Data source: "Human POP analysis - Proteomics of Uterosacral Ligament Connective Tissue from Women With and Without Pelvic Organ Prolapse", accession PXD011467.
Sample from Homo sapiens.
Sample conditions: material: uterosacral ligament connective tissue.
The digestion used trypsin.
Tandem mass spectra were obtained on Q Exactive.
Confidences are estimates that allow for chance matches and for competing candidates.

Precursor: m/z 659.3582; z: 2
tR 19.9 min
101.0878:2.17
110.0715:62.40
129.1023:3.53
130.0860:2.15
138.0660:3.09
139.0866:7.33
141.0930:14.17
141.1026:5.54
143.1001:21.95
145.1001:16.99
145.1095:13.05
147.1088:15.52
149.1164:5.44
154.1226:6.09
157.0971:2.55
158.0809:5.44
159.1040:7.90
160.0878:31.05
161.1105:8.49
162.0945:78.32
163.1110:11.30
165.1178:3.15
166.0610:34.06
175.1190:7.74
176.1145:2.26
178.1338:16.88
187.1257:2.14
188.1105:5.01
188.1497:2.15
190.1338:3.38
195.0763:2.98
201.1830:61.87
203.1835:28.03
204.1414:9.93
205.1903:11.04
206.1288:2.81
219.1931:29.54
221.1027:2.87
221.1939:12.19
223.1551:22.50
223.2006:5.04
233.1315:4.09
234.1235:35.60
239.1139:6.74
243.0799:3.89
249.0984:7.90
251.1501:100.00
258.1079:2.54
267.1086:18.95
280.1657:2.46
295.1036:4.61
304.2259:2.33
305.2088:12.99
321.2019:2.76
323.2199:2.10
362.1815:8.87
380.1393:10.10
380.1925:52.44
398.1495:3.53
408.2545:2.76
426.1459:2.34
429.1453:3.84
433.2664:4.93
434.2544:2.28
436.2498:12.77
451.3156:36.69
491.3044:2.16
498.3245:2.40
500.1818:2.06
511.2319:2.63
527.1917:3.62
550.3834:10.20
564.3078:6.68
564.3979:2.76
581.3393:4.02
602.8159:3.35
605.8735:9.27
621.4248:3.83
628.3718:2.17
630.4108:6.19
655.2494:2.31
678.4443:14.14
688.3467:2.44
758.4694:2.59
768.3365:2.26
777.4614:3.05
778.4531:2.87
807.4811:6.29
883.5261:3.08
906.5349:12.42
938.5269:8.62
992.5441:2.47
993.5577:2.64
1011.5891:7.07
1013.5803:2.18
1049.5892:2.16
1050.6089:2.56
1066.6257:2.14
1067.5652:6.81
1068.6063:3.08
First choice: LHEMEGAVK(itraq8) (prob. 0.99)
Mass error: -3.5 ppm | Intensity explained: 33% | Bonds covered: 8 of 8
Fragment matches:
- imm. H, 110.0715
- a2, 223.1551
- b2, 251.1501
- EGA internal, 258.1079
- b3-H2O, 362.1815
- HEM-H2O internal, 380.1393
- b3, 380.1925
- HEM internal, 398.1495
- y1, 451.3156
- b4, 511.2319
- HEME internal, 527.1917
- y2, 550.3834
- y8++, 602.8159
- y3, 621.4248
- y4, 678.4443
- b7, 768.3365
- y5, 807.4811
- y6, 938.5269
- y7, 1067.5652